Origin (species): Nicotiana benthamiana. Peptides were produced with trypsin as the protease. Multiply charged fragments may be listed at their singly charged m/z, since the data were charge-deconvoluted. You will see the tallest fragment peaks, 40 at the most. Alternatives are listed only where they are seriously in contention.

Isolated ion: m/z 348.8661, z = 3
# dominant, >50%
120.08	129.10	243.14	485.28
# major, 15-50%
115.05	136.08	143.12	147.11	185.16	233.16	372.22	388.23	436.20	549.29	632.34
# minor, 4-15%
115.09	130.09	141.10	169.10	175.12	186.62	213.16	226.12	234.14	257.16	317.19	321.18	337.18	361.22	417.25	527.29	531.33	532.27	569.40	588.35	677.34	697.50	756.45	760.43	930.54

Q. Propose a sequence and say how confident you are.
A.
1) GGGIKPYPQK, probability 0.99

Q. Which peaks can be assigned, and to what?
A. 115.05 -> b2 | 129.10 -> y1-H2O | 130.09 -> y1-NH3 | 136.08 -> immonium Y | 147.11 -> y1 | 186.62 -> y3^2 | 257.16 -> y2-H2O | 337.18 -> b7^2 | 372.22 -> y3 | 632.34 -> y5 | 760.43 -> y6 | 930.54 -> y8

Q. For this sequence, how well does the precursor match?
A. Expected m/z 348.8661; deviation +0.1 ppm.

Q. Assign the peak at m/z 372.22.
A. m/z 372.22 represents y3, namely the last 3 residues (PQK), charge 1+.

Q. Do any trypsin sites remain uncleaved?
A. Zero missed sites.